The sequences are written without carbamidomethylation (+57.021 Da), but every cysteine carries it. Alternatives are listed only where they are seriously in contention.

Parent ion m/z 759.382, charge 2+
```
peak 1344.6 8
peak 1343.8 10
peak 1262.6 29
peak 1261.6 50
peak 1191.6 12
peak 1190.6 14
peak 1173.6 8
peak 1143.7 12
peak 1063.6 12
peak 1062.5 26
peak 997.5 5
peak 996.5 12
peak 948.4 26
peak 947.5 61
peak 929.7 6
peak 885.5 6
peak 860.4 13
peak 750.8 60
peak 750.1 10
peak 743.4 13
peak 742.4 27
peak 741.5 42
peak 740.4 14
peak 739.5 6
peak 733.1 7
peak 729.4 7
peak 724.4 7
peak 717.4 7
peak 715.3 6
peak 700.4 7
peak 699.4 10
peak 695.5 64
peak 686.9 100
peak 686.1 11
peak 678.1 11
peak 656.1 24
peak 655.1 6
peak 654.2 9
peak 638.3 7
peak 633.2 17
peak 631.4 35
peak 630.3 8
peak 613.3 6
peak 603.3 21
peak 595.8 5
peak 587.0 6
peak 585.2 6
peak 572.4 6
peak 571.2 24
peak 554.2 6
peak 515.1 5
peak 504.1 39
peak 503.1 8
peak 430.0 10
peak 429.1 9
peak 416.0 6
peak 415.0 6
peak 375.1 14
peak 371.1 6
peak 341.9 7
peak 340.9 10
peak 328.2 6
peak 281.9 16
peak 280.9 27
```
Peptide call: KQAQDSVKEEAER
How sure: 0.99
Calculated mass: 1516.7481 Da | Cleavages seen: 9 of 12 | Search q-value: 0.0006 | Observed mass: 1516.749 Da | Order not fixed by the main ion series: V7-K8, A11-R13
Peak labels: 375.1 is y3; 504.1 is y4; 633.2 is y5; 860.4 is y7; 947.5 is y8; 1062.5 is y9; 1190.6 is y10; 595.8 is y10(2+); 1261.6 is y11; 631.4 is y11(2+); 695.5 is y12(2+); 328.2 is b3; 571.2 is b5; 885.5 is b8; 1143.7 is b10; 1173.6 is y10-NH3; 554.2 is b5-NH3; 739.5 is b7-H2O; 740.4 is b7-NH3; 996.5 is b9-H2O; 630.3 is a6; 729.4 is a7; 572.4 is b5+i; 948.4 is y8+i; 1063.6 is y9+i; 1191.6 is y10+i; 1262.6 is y11+i

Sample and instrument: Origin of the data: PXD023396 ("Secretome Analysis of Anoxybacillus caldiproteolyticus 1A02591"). Sample origin: Thermaerobacillus caldiproteolyticus. Experimental condition: strain: 1A02591; material: culture supernatant (secretome); medium: casein medium (0.3% casein, 0.2% yeast extract, artificial seawater, pH 7.5); time: 12 h growth at 55°C; extract: TCA/acetone precipitated proteins, trypsin digest; genome: JAEILW000000000. Proteins were proteolysed with trypsin. Fragmentation by CID; spectra measured on LTQ Orbitrap Elite. Expect fragment mass errors of up to 0.5 m/z.